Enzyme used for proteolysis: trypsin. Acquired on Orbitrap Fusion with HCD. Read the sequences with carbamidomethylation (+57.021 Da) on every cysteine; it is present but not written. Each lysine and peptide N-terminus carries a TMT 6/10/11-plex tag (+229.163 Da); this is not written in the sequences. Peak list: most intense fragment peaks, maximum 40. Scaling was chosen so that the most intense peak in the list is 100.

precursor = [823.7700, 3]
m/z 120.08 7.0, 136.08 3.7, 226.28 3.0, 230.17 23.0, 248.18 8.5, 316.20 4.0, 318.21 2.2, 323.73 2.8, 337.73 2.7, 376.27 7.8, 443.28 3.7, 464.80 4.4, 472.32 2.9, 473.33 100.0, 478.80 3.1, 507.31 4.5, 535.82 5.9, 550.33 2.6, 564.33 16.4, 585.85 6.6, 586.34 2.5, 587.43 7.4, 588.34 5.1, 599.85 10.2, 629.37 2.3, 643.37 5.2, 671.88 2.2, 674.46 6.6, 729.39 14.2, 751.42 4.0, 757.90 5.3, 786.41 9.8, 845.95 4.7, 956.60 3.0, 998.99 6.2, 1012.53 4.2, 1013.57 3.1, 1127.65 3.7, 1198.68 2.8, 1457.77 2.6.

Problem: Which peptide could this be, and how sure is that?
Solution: KSPGGAGGGASGDGGFYDPK
Assignment confidence: almost certain, 99%

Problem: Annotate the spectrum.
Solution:
120.08: imm. F
136.08: imm. Y
230.17: intact tag
337.73: b2(2+)
376.27: y1
443.28: b5(2+)
473.33: y2
478.80: b6(2+)
507.31: b7(2+)
535.82: b8(2+)
564.33: b9(2+)
587.43: b1
599.85: b10(2+)
643.37: b11(2+)
671.88: b12(2+)
674.46: b2
729.39: b13(2+)
751.42: y4
757.90: b14(2+)
786.41: b15(2+)
998.99: b18(2+)
1012.53: y7
1127.65: b9
1198.68: b10
1457.77: b13

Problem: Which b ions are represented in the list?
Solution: b1, b2, b5, b6, b7, b8, b9, b10, b11, b12, b13, b14, b15 and b18.

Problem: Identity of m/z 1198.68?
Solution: It is b10 at m/z 1198.68: the first 10 residues (KSPGGAGGGA), charge 1+.